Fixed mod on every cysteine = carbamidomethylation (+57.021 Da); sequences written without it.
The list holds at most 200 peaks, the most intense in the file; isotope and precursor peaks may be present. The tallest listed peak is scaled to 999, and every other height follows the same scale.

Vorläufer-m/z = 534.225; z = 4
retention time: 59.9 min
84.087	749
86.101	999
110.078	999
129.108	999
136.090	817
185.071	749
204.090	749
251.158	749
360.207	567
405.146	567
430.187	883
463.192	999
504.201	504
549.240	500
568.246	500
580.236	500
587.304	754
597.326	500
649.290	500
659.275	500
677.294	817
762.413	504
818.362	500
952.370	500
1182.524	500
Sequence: M(+15.99)QEYHIHNLDCPDCASK
Reliability: strong
Molecular formula: C87H132N26O31S3; Matched intensity: 26%; Cleavages seen: 6 of 16; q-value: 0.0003; Source protein: Cadmium, zinc and cobalt-transporting ATPase (cadA, Q59465); Residues: 1-17
Fragment matches: y5 (580.236), y6 (677.294), y8 (952.370), b3 (405.146), b6 (818.362), b9 (1182.524), b10 2+ (649.290), y6-H2O (659.275)

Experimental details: Proteins were digested with trypsin.